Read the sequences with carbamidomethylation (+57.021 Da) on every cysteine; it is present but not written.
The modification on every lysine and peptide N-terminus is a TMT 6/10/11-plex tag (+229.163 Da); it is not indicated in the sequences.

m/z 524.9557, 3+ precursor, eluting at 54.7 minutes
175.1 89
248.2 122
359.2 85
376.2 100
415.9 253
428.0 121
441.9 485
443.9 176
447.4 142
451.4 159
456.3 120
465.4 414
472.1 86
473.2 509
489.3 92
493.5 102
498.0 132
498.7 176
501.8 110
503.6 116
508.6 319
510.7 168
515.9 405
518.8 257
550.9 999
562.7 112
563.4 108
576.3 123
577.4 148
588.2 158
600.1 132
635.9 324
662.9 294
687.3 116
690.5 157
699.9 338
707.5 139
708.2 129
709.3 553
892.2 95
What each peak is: y1 at 175.1; b5++ at 443.9; y4-NH3 at 456.3; b2 at 472.1; y4 or y8++ at 473.2; b6++ at 493.5; b7++ at 550.9; y5 at 588.2; b9++ at 635.9; y6 at 687.3; b10++ at 699.9
Top hit: LEREEVDVAQR 99%
Mods: only the fixed ones | Mass error: -1.1 ppm | Explained intensity: 35% | Cleavages seen: 6 of 10 | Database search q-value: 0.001 | Taxon: Paratrimastix pyriformis | Neutral mass: 1571.845 Da | Stretches of unproven order: L1-E2, R3-E5, V8-A9

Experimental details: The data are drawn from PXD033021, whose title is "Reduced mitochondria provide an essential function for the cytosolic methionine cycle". The sample is from Paratrimastix pyriformis. Recorded for this sample: material: cells; tmt channels: differential centrifugation subcellular fractions (LOPIT). Digestion: trypsin. Instrument: Orbitrap Fusion, CID. Fragment tolerance: 0.5 m/z.